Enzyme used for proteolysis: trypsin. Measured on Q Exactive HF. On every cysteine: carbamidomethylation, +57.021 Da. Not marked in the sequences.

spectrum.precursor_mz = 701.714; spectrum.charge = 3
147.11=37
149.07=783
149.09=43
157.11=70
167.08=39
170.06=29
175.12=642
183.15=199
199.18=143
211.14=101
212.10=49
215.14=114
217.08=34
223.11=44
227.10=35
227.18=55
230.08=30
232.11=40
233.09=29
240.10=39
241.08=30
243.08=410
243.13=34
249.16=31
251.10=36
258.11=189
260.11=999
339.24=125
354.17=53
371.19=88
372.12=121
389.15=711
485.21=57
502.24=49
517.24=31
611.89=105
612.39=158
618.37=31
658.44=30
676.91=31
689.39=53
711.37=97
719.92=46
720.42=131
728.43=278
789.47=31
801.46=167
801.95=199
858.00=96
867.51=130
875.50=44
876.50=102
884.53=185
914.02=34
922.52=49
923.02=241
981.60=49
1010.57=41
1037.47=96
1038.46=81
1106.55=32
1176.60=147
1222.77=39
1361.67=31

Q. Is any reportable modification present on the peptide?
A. Modifications to report: none.

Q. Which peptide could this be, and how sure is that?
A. MQELYSEPIKPELITRR (near certain, 99%)

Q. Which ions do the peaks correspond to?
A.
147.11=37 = ?
149.07=783 = ?
149.09=43 = ?
157.11=70 = y1-18
167.08=39 = ?
170.06=29 = ?
175.12=642 = y1
183.15=199 = PI-28 internal
199.18=143 = LI-28 internal
211.14=101 = PI internal
212.10=49 = ?
215.14=114 = IT internal
217.08=34 = SE internal
223.11=44 = YS-28 internal
227.10=35 = EP internal
227.18=55 = LI internal
230.08=30 = ?
232.11=40 = a2
233.09=29 = ?
240.10=39 = QE-18 internal
241.08=30 = ?
243.08=410 = b2-17
243.13=34 = EL internal
249.16=31 = ?
251.10=36 = YS internal
258.11=189 = QE internal
260.11=999 = b2
339.24=125 = PIK internal
354.17=53 = ?
371.19=88 = QEL internal
372.12=121 = b3-17
389.15=711 = b3
485.21=57 = b4-17
502.24=49 = b4
517.24=31 = ?
611.89=105 = y10^2+
612.39=158 = y10^2+ M+1
618.37=31 = ?
658.44=30 = y5
676.91=31 = ?
689.39=53 = ?
711.37=97 = ?
719.92=46 = y12^2+
720.42=131 = ?
728.43=278 = ?
789.47=31 = ?
801.46=167 = y13^2+
801.95=199 = y13^2+ M+1
858.00=96 = y14^2+
867.51=130 = y7-17
875.50=44 = ?
876.50=102 = ?
884.53=185 = y7
914.02=34 = y15-17^2+
922.52=49 = y15^2+
923.02=241 = ?
981.60=49 = ?
1010.57=41 = ?
1037.47=96 = ?
1038.46=81 = ?
1106.55=32 = ?
1176.60=147 = ?
1222.77=39 = y10
1361.67=31 = ?